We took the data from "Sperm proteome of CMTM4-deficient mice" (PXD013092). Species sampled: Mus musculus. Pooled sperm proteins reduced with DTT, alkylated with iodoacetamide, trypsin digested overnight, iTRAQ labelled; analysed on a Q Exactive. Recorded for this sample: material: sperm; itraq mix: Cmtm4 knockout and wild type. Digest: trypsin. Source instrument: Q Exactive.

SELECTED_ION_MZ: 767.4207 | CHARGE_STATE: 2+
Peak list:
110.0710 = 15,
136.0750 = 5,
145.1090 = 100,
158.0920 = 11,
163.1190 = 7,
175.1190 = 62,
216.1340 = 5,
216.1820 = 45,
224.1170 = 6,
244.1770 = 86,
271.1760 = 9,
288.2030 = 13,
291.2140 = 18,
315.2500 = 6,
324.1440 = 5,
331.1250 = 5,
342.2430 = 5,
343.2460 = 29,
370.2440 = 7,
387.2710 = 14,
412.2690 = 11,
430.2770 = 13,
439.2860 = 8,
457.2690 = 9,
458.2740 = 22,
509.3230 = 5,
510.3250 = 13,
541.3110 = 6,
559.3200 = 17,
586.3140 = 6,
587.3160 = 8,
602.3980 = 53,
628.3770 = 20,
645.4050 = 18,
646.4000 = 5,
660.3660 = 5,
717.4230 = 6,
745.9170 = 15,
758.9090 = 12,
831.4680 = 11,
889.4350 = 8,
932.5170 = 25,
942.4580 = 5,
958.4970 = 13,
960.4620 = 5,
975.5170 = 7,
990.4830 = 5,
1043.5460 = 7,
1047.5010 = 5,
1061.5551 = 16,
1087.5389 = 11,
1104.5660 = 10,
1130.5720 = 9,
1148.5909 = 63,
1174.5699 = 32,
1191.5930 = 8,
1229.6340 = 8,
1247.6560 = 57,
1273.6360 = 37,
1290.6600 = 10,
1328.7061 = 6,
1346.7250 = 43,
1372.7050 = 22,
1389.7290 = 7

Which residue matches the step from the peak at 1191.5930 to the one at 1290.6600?
The gap amounts to 99.0670; the matching residue is valine (V) at residue mass 99.0684.

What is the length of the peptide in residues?
Residues: 12.

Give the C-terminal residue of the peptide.
Residue: arginine (R).

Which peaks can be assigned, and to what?
175.1190: y1 +R, 288.2030: y2 +L, 387.2710: y3 +V, 645.4050: y5 +TR[+0.9840], 975.5170: y8 +TND, 1104.5660: y9 +E, 1191.5930: y10 +S, 1290.6600: y11 +V, 244.1770: b1 +[+144.1021]-V, 343.2460: b2 +V, 430.2770: b3 +S, 559.3200: b4 +E, 660.3660: b5 +T, 889.4350: b7 +ND, 990.4830: b8 +T, 158.0920: y1-NH3, 271.1760: y2-NH3, 370.2440: y3-NH3, 628.3770: y5-NH3, 958.4970: y8-NH3, 1087.5389: y9-NH3, 1174.5699: y10-NH3, 1273.6360: y11-NH3, 412.2690: b3-H2O, 541.3110: b4-H2O, 216.1820: a1, 315.2500: a2, 758.9090: p-NH3++, 331.1250: internal-TND, 145.1090: tag ion

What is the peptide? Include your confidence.
* [+144.1021]-VVSETNDTR[+0.9840]VLR	fairly confident

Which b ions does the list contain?
b1, b2, b3, b4, b5, b7 and b8.

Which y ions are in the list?
y1, y2, y3, y5, y8, y9, y10 and y11.